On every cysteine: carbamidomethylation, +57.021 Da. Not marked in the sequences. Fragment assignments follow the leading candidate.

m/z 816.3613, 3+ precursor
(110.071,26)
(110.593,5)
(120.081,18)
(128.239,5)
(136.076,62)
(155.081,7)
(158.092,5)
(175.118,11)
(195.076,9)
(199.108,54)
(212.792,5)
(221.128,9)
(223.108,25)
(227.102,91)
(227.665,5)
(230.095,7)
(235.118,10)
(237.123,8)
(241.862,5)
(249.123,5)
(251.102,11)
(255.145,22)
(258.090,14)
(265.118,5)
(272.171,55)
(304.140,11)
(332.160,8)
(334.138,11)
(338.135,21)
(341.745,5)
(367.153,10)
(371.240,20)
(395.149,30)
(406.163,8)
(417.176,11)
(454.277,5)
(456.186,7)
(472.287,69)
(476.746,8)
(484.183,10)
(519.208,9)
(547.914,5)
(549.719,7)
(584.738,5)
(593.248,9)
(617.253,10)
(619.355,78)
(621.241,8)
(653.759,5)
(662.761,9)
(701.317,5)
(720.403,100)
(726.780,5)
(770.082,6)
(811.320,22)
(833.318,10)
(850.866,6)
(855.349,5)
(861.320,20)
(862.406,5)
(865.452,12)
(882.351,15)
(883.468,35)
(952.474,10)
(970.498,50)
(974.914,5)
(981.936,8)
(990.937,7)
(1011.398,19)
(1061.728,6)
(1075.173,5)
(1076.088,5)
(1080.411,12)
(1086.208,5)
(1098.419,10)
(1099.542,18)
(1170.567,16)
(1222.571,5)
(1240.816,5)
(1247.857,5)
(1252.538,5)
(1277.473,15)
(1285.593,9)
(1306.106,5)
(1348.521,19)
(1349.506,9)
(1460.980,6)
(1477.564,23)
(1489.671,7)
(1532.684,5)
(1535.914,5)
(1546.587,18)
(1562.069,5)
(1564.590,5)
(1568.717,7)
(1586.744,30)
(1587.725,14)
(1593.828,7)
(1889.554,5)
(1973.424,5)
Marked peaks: 175.12 [y1 +R]; 272.17 [y2 +P]; 371.24 [y3 +V]; 472.29 [y4 +T]; 619.36 [y5 +F]; 720.40 [y6 +T]; 883.47 [y7 +Y]; 970.50 [y8 +S]; 1099.54 [y9 +E]; 1170.57 [y10 +A]; 1285.59 [y11 +D]; 1586.74 [y14 +PGF]; 862.41 [y15^2 +H]; 338.14 [b3 +[-17.0265]-QEP]; 861.32 [b7]; 1348.52 [b12]; 1477.56 [b13 +E]; 1564.59 [b14 +S]; 158.09 [y1-17]; 255.15 [y2-17]; 454.28 [y4-18]; 865.45 [y7-18]; 476.75 [y8-18^2]; 981.94 [y17-18^2]; 1546.59 [b14-18]; 833.32 [a7]; 155.08 [int. PG]; 199.11 [int. EP-28]; 221.13 [int. TF-28]; 223.11 [int. SY-28]; 227.10 [int. EP]; 230.10 [int. PC-28]; 235.12 [int. HP]; 237.12 [int. YT-28]; 249.12 [int. TF]; 251.10 [int. SY]; 258.09 [int. PC]; 265.12 [int. YT]; 334.14 [int. FDA]; 395.15 [int. PCH]; 417.18 [int. PGFD]; 484.18 [int. PEPC]; 617.25 [int. PGFDAE]; 621.24 [int. PEPCH]; 110.07 [imm. H]; 120.08 [imm. F]; 136.08 [imm. Y]
Hits:
- [-17.0265]-QEPEPCHPGFDAESYTFTVPR: 99%
Chemical formula: C109H151N27O36S
Monoisotopic mass: 2446.0536 Da
Share of listed intensity explained: 74%
Protein: Cadherin-1 (CDH1, P12830)
Order not shown by the fragments: Q1-P3, E4-C6, P8-F10

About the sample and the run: Derived from Homo sapiens. The fragmentation method was HCD.